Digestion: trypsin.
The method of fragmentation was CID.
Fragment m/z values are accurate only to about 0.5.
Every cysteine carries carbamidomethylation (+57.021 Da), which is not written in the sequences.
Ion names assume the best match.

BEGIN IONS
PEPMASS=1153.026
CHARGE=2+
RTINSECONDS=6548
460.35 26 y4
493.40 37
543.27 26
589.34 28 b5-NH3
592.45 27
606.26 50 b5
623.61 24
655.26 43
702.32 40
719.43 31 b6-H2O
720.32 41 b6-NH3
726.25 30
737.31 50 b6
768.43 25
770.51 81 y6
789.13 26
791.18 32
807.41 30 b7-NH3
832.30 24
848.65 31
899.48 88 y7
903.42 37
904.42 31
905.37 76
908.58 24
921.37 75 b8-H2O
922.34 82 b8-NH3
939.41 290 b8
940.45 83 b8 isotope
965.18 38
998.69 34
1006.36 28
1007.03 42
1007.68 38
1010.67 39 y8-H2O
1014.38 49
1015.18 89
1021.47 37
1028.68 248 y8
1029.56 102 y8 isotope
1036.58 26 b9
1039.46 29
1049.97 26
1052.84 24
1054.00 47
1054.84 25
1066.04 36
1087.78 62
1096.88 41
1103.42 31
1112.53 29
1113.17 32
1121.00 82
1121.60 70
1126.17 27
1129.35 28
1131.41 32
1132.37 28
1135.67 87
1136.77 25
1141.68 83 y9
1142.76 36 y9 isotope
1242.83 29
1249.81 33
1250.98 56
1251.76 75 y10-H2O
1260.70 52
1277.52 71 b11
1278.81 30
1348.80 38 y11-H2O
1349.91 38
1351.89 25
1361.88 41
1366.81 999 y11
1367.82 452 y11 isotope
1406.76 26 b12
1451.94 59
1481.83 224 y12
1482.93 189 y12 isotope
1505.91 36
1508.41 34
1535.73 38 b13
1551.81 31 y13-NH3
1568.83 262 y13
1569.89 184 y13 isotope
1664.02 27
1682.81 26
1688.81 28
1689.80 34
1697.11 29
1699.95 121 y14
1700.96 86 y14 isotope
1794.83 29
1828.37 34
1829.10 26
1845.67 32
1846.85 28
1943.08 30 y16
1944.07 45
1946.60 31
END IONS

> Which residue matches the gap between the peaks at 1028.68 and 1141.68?
The separation is 113.00, consistent with leucine or isoleucine (L/I) at residue mass 113.08.

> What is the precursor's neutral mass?
Computed: 2304.037 Da. Method: (m/z − 1.00728) × 2.

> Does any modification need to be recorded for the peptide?
Yes: oxidation on M2.

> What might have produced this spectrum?
TM[Oxidation]NNEMSDPQIEEFYTIVK
Reliability: 99%

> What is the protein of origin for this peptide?
DEAD-box ATP-dependent RNA helicase CshA (cshA, Q99SH6), residues 205 to 223.

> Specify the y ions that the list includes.
y4, y6, y7, y8, y9, y11, y12, y13, y14 and y16.

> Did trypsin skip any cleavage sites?
It has none.